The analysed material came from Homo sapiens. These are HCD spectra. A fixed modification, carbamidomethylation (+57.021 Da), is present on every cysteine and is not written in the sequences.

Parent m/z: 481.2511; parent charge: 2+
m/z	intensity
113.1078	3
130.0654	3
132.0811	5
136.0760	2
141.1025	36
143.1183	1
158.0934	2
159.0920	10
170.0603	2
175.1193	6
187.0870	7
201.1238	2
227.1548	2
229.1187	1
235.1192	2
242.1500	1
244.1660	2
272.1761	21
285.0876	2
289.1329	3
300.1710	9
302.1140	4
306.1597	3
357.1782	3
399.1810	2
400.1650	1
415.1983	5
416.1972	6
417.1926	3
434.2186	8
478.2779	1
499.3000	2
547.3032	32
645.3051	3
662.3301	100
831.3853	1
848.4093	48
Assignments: [(158.0934, "y1-NH3"), (159.0920, "W immonium"), (175.1193, "y1"), (201.1238, "DI-CO internal"), (229.1187, "DI internal"), (242.1500, "IQ internal"), (272.1761, "a2"), (289.1329, "y2-NH3"), (300.1710, "b2"), (302.1140, "WD internal"), (306.1597, "y2"), (357.1782, "DIQ internal"), (415.1983, "b3"), (416.1972, "y6-NH3++"), (417.1926, "y3-NH3"), (434.2186, "y3"), (547.3032, "y4"), (645.3051, "y5-NH3"), (662.3301, "y5"), (831.3853, "y6-NH3"), (848.4093, "y6")]
Peptide: IWDIQMR
How sure: secure, 99%
Modifications: none; Elemental formula: C43H68N12O11S; Calculated mass: 960.4851 Da; Explained intensity: 79%; Backbone bonds with an ion: 6 of 6; Protein: Guanylate-binding protein 2 (GBP2, P32456); Protein positions: 574-580; Protein's organism: Homo sapiens; Neutral mass: 960.488 Da